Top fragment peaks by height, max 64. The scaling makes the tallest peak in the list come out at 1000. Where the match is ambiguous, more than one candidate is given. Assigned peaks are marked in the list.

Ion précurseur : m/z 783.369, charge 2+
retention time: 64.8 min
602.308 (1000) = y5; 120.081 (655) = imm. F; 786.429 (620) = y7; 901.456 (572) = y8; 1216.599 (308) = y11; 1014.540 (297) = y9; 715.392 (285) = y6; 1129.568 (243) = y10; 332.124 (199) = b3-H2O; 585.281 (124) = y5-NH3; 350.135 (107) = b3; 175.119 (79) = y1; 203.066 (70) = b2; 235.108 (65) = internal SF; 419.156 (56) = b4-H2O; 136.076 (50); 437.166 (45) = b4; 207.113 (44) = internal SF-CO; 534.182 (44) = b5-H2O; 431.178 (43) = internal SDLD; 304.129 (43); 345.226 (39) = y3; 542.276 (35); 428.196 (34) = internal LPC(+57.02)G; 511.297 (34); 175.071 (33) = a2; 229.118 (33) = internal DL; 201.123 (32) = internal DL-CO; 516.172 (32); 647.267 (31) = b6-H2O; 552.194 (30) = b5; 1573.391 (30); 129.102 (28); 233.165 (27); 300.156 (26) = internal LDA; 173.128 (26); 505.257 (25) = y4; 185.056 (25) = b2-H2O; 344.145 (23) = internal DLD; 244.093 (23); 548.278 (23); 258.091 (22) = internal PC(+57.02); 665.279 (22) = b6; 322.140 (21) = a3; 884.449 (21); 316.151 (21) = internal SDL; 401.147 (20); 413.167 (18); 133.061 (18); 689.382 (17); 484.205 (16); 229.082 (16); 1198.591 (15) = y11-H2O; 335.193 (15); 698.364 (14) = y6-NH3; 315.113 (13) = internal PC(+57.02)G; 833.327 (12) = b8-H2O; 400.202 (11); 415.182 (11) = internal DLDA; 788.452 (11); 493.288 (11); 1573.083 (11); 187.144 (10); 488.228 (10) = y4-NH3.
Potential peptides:
1. DSFSDLDALPC(+57.02)GLR	99%
Modifications: carbamidomethylation on C11
Chemical formula: C66H104N18O24S
Cleavages seen: 11 of 13
Order not shown by the fragments: D1-S2, G12-L13

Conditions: The sample was prepared from Schistosoma mansoni. The proteins underwent trypsin digestion.